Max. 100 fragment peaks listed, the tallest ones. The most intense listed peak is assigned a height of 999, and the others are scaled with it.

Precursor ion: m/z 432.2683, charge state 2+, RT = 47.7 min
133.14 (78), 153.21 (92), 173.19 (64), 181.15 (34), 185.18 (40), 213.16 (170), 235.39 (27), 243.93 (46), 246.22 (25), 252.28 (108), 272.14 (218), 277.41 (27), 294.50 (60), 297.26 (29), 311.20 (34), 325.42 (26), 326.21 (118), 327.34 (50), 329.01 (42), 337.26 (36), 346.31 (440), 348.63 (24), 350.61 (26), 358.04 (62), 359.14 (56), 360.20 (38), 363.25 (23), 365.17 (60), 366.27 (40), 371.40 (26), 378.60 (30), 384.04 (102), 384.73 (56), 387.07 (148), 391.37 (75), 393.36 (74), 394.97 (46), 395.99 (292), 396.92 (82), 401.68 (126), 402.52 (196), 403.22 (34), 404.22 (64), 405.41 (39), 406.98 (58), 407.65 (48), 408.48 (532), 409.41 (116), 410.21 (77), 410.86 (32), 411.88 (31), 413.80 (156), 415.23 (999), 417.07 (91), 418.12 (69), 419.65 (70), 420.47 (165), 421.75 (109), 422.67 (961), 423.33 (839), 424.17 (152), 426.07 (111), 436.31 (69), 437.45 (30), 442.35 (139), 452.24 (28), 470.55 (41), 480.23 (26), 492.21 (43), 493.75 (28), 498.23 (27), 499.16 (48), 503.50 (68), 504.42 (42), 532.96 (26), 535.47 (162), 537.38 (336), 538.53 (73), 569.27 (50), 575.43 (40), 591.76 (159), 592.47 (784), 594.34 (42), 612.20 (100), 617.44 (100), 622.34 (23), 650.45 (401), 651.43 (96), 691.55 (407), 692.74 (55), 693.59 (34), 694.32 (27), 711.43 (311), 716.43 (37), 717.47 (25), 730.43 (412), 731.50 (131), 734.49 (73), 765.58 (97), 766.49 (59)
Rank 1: GDVGLGLVK[Label:13C(6)]
Certainty: high
Modifications: a heavy SILAC label on K9; Theoretical neutral mass: 862.5219 Da; Precursor error: +0.1 ppm; Share of listed intensity explained: 29%; Bonds covered: 6 of 8; Organism: Mus musculus; Observed mass: 862.522 Da
Ions assigned: 153.21 [y1]; 252.28 [y2]; 535.47 [y5]; 592.47 [y6]; 691.55 [y7]; 346.31 [y7++]; 173.19 [b2]; 272.14 [b3]; 442.35 [b5]; 711.43 [b8]; 575.43 [y6-NH3]; 311.20 [b4-H2O]; 594.34 [b7-H2O]; 423.33 [prec-H2O++]; 692.74 [y7 isotope]

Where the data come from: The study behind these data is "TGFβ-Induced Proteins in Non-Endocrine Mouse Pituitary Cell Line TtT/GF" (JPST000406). Species: Mus musculus. The sample: strain: TtT/GF; material: cultured cells; silac mix: vehicle (light) and SB431542 TGFβ receptor I inhibitor (heavy); fraction: fraction 12. Digestion protease: trypsin. The instrument in this experiment was LTQ Orbitrap. Fragment m/z values are accurate only to about 0.5.